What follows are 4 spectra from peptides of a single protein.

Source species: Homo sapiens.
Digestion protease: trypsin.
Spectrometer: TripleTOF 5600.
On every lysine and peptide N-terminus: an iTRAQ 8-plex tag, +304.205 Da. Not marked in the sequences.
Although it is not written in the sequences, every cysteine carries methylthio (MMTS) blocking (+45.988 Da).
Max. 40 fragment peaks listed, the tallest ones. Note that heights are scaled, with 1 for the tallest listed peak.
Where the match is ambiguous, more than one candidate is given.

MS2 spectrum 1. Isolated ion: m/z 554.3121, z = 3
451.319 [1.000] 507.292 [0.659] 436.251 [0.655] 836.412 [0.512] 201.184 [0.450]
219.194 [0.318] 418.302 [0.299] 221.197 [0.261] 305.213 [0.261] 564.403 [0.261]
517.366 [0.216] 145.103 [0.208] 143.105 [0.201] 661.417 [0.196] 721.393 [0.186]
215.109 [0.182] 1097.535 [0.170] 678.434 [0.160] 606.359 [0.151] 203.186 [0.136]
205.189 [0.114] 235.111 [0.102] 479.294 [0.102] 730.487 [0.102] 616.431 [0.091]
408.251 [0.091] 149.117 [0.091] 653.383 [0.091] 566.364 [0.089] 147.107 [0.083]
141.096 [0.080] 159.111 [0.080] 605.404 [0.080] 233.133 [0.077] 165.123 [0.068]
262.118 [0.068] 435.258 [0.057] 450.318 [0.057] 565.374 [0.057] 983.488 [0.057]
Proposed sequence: MAVDDFNLK
Estimated confidence: 99%
Peak assignments: 262.118 is int(FN) | 305.213 is intact tag | 408.251 is a1 | 436.251 is b1 | 451.319 is y1 | 479.294 is a2 | 507.292 is b2 | 564.403 is y2 | 606.359 is b3 | 661.417 is y3-NH3 | 678.434 is y3 | 721.393 is b4 | 836.412 is b5 | 983.488 is b6 | 1097.535 is b7

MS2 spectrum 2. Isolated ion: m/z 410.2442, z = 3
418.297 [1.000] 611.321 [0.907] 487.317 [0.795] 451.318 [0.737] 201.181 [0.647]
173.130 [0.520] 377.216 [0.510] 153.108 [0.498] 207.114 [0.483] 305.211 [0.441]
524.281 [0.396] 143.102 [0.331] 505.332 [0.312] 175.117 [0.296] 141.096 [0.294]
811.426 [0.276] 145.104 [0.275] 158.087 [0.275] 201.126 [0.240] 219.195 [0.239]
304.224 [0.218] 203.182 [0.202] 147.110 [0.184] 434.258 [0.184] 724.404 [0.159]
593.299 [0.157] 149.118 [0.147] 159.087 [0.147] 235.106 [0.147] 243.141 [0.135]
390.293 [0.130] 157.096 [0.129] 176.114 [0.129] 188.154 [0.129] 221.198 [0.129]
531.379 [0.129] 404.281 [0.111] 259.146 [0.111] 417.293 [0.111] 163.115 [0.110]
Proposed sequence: ISLSFTTR
Estimated confidence: 99%
Peak assignments: 175.117 is y1 | 305.211 is intact tag | 377.216 is y3 | 418.297 is b1 | 487.317 is b2-H2O | 505.332 is b2 | 524.281 is y4 | 593.299 is y5-H2O | 611.321 is y5 | 724.404 is y6 | 811.426 is y7

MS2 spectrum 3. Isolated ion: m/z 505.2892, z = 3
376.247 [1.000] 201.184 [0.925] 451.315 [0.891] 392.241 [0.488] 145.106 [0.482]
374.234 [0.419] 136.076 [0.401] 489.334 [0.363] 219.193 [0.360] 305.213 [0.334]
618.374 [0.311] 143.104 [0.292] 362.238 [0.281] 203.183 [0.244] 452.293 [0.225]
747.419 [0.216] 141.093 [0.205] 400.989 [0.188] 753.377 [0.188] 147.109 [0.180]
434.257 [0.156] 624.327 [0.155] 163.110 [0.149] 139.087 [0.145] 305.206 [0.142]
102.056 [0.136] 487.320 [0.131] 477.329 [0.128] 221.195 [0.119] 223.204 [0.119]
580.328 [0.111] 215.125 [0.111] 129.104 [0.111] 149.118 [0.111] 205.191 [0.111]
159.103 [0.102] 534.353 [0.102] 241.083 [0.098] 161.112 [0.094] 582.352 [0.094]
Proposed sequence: ALEEANMK
Estimated confidence: 99%
Peak assignments: 102.056 is imm(E) | 305.213 is intact tag | 376.247 is b1 | 451.315 is y1 | 489.334 is b2 | 582.352 is y2 | 618.374 is b3 | 747.419 is b4

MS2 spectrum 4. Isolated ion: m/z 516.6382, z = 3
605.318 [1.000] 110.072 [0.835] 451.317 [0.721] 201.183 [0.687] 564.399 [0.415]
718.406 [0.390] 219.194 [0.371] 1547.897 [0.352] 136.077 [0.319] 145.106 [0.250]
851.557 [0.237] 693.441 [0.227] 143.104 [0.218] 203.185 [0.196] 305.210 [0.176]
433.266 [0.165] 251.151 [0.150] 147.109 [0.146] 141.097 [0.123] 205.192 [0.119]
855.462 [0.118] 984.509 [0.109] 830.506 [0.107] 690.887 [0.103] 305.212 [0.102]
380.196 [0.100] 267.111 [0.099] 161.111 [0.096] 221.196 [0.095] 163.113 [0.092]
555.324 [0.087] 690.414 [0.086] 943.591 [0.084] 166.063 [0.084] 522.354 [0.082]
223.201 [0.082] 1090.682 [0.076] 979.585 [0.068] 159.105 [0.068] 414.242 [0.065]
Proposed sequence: QGDIHELK
Estimated confidence: 99%
Peak assignments: 110.072 is imm(H) | 251.151 is int(IH) | 305.212 is intact tag | 433.266 is b1 | 451.317 is y1 | 564.399 is y2 | 605.318 is b3 | 693.441 is y3 | 718.406 is b4 | 830.506 is y4 | 855.462 is b5 | 943.591 is y5 | 984.509 is b6 | 1547.897 is precursor

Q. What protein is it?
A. Keratin, type I cytoskeletal 23 (KRT23, Q9C075).

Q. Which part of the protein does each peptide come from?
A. ISLSFTTR (43-50), ALEEANMK (92-99), MAVDDFNLK (152-160), QGDIHELK (284-291).

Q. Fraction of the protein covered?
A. Coverage = 33/422 residues = 8%.